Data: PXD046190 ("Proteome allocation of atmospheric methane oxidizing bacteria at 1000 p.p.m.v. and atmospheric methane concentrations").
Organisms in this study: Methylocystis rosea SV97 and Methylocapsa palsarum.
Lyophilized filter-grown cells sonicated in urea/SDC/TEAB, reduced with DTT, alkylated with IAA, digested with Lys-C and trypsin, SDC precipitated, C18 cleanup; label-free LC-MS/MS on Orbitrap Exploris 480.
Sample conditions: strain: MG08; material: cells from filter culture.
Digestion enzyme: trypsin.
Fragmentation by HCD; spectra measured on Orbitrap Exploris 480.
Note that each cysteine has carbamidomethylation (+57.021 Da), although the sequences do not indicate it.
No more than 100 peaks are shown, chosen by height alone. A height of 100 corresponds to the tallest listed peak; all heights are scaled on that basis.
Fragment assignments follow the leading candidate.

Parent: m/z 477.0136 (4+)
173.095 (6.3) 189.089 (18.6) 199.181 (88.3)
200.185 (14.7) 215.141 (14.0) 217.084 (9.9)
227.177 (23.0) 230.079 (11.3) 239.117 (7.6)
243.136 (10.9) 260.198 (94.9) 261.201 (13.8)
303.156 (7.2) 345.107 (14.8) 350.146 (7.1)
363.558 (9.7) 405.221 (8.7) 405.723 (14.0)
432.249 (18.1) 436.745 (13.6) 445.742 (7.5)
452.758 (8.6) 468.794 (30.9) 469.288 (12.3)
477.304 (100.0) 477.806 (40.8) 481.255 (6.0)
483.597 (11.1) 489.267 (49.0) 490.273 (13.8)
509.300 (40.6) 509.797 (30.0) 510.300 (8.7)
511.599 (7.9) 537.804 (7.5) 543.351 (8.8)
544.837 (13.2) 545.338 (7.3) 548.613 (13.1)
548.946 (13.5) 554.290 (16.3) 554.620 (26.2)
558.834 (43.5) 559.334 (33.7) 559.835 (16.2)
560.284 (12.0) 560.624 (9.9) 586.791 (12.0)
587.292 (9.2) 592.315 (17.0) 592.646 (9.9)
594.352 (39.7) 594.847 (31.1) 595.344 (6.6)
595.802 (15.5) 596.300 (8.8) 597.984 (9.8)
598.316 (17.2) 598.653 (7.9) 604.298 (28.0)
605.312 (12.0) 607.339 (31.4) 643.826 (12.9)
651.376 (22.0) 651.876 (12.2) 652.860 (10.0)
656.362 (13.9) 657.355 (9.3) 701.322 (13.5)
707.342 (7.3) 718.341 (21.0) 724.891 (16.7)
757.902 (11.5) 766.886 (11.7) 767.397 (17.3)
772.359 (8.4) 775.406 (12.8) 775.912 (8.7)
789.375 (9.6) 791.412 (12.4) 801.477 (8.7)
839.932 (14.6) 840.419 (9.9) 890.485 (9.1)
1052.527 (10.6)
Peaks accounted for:
199.181	a2
200.185	a2 iso1
215.141	IE-CO internal
227.177	b2
230.079	ND internal
239.117	TH internal
243.136	IE internal
260.198	y2
261.201	y2 iso1
345.107	DGGD internal
432.249	y4
483.597	y14^3
489.267	y5
490.273	y5 iso1
509.300	b9^2
509.797	b9^2 iso1
510.300	b9^2 iso2
558.834	b10^2
559.334	b10^2 iso1
559.835	b10^2 iso2
560.284	y16^3
560.624	y16^3 iso1
594.352	b11^2
597.984	y17^3
598.316	y12-NH3^2
604.298	y6
651.376	b12^2
651.876	b12^2 iso1
656.362	y13^2
701.322	y7-NH3
718.341	y7
724.891	y14^2
766.886	y15-NH3^2
772.359	y8-NH3
775.406	y15^2
775.912	y15^2 iso1
789.375	y8
839.932	y16^2
Interpretation: LIETHVRPAVANDGGDIK 0.99
Mass error: +7.2 ppm
Share of listed intensity explained: 55%
Bonds covered: 12 of 17
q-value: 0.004
Source protein: Fe-S cluster biogenesis protein NfuA, 4Fe-4S-binding domain (SAMN05444581_107109, A0A1I3Z6B0)
Taxon: Methylocapsa palsarum
Neutral mass: 1904.025 Da